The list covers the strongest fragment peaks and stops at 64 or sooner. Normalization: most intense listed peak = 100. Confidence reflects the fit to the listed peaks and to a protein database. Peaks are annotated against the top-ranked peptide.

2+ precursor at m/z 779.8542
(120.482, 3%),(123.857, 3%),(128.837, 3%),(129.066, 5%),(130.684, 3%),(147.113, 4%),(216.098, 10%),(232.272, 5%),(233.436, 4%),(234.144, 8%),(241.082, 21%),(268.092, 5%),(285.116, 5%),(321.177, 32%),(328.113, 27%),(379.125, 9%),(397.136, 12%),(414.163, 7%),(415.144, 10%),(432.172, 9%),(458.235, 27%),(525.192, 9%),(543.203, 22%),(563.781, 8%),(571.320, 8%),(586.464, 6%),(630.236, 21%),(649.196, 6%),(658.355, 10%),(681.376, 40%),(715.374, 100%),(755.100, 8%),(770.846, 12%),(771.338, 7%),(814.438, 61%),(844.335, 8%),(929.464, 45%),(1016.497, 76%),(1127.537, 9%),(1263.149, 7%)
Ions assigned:
715.374 → y7+
1016.497 → y10+
814.438 → y8+
929.464 → y9+
321.177 → y3+
458.235 → y4+
328.113 → b3+
543.203 → b5+
241.082 → b2+
630.236 → b6+
397.136 → b4-H2O+
770.846 → prec-H2O++
415.144 → b4+
216.098 → internal SQ
658.355 → y6+
432.172 → internal ESSQ
525.192 → b5-H2O+
1127.537 → y11-NH3+
234.144 → y2+
563.781 → y11-H2O++
844.335 → b8+
571.320 → y5+
771.338 → prec-NH3++
147.113 → y1+
Interpretation: (pyro)-QESSQSDVGSLHSSK
Assignment confidence: 0.99
Close rivals: none
PTMs: cyclisation to pyroglutamate on the N-terminus | Chemical formula: C62H99N19O28 | Error: +2.0 ppm | Explained intensity: 82% | Backbone bonds with an ion: 13 of 14 | Observed mass: 1557.694 Da | Order taken from the database: Q1-E2

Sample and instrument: The biological material was derived from Homo sapiens. The sample: strain: U2OS; extract: His10-SUMO-2 conjugate purification (denaturing). The digesting enzyme was trypsin. The fragments were produced by HCD.